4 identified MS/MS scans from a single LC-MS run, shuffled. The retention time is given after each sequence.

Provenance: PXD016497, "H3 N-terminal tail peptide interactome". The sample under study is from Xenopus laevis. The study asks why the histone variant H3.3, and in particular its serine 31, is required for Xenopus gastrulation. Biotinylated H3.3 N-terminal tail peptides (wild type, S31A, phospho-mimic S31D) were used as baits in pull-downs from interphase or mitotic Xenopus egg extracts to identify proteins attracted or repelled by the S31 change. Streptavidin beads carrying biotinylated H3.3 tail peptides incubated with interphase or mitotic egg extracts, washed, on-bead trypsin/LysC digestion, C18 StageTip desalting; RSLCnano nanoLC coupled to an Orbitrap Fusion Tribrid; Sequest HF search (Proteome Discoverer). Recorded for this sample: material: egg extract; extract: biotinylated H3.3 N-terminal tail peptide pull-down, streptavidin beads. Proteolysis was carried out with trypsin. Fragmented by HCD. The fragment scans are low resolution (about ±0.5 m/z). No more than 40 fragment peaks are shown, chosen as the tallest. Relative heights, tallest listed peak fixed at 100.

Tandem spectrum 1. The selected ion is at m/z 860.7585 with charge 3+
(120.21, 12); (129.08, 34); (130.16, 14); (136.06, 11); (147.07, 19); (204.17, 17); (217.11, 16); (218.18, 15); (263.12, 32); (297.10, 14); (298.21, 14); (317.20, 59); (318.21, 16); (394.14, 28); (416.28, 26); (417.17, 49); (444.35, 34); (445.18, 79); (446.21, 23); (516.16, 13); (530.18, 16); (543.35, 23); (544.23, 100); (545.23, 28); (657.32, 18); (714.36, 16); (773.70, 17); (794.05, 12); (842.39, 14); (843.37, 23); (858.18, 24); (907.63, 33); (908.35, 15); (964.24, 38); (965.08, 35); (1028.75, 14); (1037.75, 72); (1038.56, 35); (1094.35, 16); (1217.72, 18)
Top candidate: FDMIFIVKDEHNEQRDMTLAK
How sure: high
Next best: -
Explained peaks: imm F 120.21; y1-H2O 129.08; y1 147.07; b2 263.12; b3 394.14; y19+++ 773.70; y13++ 794.05; y14++ 858.18; y15++ 907.63; y16++ 964.24; y17-H2O++ 1028.75; y17++ 1037.75; y18++ 1094.35
Recorded at 57.1 min

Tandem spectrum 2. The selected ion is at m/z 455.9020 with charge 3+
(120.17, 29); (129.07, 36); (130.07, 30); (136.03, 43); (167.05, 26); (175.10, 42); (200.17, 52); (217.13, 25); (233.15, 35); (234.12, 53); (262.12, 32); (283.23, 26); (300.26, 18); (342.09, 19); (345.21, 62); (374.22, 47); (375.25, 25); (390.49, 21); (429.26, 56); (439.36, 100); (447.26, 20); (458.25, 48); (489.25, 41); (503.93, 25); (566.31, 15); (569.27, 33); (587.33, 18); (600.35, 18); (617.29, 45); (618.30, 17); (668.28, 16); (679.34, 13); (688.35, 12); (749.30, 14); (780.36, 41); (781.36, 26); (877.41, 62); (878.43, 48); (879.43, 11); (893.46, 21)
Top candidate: NFNLPYQDARK
How sure: high
Next best: -
Explained peaks: imm F 120.17; y1-H2O 129.07; imm Y 136.03; a2 234.12; b2 262.12; y5-H2O++ 300.26; y3 374.22; y6++ 390.49; y7++ or b7++ 439.36; y4 or b4 489.25; y5 617.29; y5 M+1 618.30; b6 749.30; y6 780.36; y6 M+1 781.36; y7 or b7 877.41
Recorded at 28.8 min

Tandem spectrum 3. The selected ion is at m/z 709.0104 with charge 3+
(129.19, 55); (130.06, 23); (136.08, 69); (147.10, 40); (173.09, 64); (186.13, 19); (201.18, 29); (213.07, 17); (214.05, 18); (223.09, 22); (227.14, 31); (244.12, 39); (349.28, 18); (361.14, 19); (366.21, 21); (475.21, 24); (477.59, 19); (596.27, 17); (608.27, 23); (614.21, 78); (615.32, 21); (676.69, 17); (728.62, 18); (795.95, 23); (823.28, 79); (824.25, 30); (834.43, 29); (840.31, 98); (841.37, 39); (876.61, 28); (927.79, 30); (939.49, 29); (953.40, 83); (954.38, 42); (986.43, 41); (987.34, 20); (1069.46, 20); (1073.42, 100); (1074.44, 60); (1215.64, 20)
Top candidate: KQEDIPELVSYDMVEMAK
How sure: high
Next best: -
Explained peaks: b2++ 129.19; imm Y 136.08; y1 147.10; y3 349.28; b8++ 477.59; b5-H2O 596.27; b5 614.21; b5 M+1 615.32; y7 823.28; y7 M+1 824.25; b7 840.31; b7 M+1 841.37; b8 953.40; y8 986.43; y8 M+1 987.34; y9 1073.42; y9 M+1 1074.44
Recorded at 76.1 min

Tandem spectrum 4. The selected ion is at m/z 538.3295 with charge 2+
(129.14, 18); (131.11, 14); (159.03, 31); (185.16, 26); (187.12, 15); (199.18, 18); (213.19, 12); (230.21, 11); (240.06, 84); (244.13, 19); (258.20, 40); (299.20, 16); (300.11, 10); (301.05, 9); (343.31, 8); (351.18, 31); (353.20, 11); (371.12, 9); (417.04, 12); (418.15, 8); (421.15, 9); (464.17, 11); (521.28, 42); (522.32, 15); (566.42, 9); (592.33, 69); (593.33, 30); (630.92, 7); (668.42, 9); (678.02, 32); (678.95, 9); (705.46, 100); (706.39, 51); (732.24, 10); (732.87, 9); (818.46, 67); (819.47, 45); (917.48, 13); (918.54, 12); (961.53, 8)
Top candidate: ASVILAGLGFK
How sure: high
Next best: -
Explained peaks: y1-H2O 129.14; a2 131.11; b2 159.03; a3 230.21; b3-H2O 240.06; b3 258.20; y3 351.18; b4-H2O 353.20; b4 371.12; y4 464.17; y5 521.28; y5 M+1 522.32; y6 592.33; y6 M+1 593.33; y7 705.46; y7 M+1 706.39; y8 818.46; y8 M+1 819.47; y9 917.48
Recorded at 70.9 min